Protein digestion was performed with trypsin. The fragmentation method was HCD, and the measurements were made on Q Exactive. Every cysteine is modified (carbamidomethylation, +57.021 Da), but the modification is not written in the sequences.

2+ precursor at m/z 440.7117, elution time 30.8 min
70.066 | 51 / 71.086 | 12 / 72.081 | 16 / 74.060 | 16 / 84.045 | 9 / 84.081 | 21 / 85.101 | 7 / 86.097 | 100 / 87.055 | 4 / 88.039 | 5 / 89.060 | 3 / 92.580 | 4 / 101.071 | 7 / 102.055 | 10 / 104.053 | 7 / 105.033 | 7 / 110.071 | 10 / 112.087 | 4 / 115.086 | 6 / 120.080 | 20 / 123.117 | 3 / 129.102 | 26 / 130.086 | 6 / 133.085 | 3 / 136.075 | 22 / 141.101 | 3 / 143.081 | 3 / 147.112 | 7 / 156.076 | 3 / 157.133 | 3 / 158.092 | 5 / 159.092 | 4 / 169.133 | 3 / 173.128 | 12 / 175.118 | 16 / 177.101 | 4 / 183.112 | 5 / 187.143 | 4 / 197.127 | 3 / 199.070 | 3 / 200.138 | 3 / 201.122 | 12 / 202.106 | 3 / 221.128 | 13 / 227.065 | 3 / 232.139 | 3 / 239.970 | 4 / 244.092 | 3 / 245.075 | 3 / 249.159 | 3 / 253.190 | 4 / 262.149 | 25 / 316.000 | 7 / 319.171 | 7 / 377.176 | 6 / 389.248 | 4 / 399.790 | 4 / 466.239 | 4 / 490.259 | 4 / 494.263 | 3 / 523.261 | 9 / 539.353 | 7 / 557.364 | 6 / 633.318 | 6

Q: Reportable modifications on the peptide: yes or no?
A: No modification to report.

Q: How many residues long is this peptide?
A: Number of residues: 8.

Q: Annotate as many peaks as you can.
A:
immonium E-H2O: 84.05
immonium L/I: 86.10
immonium D: 88.04
a1: 102.06
immonium R-NH3: 112.09
immonium F: 120.08
y1-NH3: 158.09
y1: 175.12
b2-H2O: 227.07
y2: 232.14
b2: 245.08
y3: 319.17
y4: 466.24
y5: 523.26

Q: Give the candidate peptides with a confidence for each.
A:
- EDLGFSGR, probability 0.99